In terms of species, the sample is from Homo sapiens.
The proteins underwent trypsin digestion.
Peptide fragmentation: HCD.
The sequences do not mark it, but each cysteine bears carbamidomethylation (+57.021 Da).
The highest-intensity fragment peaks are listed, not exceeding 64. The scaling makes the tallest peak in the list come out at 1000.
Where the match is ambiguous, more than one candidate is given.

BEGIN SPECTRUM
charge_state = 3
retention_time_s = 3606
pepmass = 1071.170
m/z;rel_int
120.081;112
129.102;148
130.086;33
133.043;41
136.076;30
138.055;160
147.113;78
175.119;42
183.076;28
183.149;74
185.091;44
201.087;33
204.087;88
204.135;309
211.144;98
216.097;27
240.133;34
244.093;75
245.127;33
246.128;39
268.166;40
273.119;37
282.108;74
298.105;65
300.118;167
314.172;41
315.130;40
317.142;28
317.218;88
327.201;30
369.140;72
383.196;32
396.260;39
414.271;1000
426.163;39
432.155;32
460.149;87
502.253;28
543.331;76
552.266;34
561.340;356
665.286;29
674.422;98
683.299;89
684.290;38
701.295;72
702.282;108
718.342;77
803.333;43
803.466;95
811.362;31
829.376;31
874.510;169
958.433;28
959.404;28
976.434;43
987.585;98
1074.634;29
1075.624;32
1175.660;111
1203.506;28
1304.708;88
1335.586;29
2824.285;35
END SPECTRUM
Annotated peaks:
147.113,y(1)
204.135,y(2)
317.218,y(3)
414.271,y(4)
561.340,y(5)
674.422,y(6)
803.466,y(7)
874.510,y(8)
987.585,y(9)
1074.634,y(10)
1175.660,y(11)
1304.708,y(12)
201.087,b(2)
829.376,b(7)
976.434,b(8)
1335.586,b(12)
129.102,y(1)-H2O
130.086,y(1)-NH3
396.260,y(4)-H2O
183.076,b(2)-H2O
298.105,b(3)-H2O
426.163,b(4)-H2O
683.299,b(6)-H2O
684.290,b(6)-NH3
811.362,b(7)-H2O
958.433,b(8)-H2O
959.404,b(8)-NH3
183.149,int. PL-CO
185.091,int. SP
211.144,int. PL
216.097,int. SQ
244.093,int. DQ
245.127,int. FP
268.166,int. PLG
273.119,int. SQG
282.108,int. PSN(deam)-H2O
300.118,int. PSN(deam)
314.172,int. LAE
315.130,int. ADQ
460.149,int. PSN(deam)C
120.081,Imm-F
133.043,Imm-C(cam)
Rank 1: EADQKEQFSQGSPSN(deam)CLETSLAEIFPLGK (prob. 0.75); else EADQKEQFSQGSPSNCLETSLAEIFPLGK picked at isotope +1 (prob. 0.10); else something unlisted (prob. 0.15)
Either deamidation, or the instrument picked a heavier isotope.
Species: Homo sapiens
Neutral mass: 3210.488 Da